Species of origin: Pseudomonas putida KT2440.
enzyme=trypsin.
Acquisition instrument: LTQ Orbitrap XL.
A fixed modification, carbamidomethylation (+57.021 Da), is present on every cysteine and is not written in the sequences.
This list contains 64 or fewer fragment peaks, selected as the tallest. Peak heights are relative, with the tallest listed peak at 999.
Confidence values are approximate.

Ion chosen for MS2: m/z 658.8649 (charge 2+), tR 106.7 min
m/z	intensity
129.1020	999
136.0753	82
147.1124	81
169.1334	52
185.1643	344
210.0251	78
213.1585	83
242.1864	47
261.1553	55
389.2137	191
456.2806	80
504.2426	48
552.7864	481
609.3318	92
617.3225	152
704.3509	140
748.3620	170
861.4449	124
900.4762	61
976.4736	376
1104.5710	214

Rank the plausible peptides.
VLKDLMLDGANK, probability 0.99

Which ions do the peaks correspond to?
[(129.10, "y1-H2O+"), (552.79, "y10++"), (976.47, "y9+"), (185.16, "a2+"), (1104.57, "y10+"), (389.21, "y4+"), (748.36, "y7+"), (617.32, "y6+"), (861.44, "y8+"), (609.33, "y11++"), (213.16, "b2+"), (147.11, "y1+"), (456.28, "b4+"), (261.16, "y2+"), (504.24, "y5+"), (242.19, "LK internal")]